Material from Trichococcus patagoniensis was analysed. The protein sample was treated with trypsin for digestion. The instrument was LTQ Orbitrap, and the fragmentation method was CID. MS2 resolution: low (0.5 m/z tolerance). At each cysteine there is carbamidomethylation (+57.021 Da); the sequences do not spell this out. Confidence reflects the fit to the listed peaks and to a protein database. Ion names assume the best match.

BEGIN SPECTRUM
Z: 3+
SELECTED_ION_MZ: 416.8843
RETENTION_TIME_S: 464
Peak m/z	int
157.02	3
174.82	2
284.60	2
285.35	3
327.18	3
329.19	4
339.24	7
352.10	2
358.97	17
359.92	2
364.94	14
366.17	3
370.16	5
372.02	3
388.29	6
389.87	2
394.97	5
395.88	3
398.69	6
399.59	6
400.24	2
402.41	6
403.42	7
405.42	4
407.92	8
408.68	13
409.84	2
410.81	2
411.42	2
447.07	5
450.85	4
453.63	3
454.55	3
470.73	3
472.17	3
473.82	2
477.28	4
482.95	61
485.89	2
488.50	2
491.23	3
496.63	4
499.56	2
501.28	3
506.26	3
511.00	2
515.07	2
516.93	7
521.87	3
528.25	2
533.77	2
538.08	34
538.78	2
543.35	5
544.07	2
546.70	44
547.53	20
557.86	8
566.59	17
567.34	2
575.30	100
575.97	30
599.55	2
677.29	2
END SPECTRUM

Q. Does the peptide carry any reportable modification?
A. Yes. Modification(s): oxidation on M7.

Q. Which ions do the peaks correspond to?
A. y5 677.29; y8^2 +GTE 482.95; y9^2 +Q 546.70; y9^3 364.94; y10^2 +G 575.30; b10^2 538.08; y10-H2O^2 or y10-NH3^2 566.59

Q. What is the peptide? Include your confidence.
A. VGQGTEM[Oxidation]KNIR
Chance of being right: 99%

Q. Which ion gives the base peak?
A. Assignment for m/z 575.30: y10^2, i.e. the last 10 residues (GQGTEMKNIR), charge 2+.

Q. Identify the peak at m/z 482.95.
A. The ion observed at m/z 482.95 is y8^2. It represents the last 8 residues (GTEMKNIR), charge 2+.

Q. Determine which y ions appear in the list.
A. y5, y8, y9 and y10.

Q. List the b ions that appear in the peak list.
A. b10.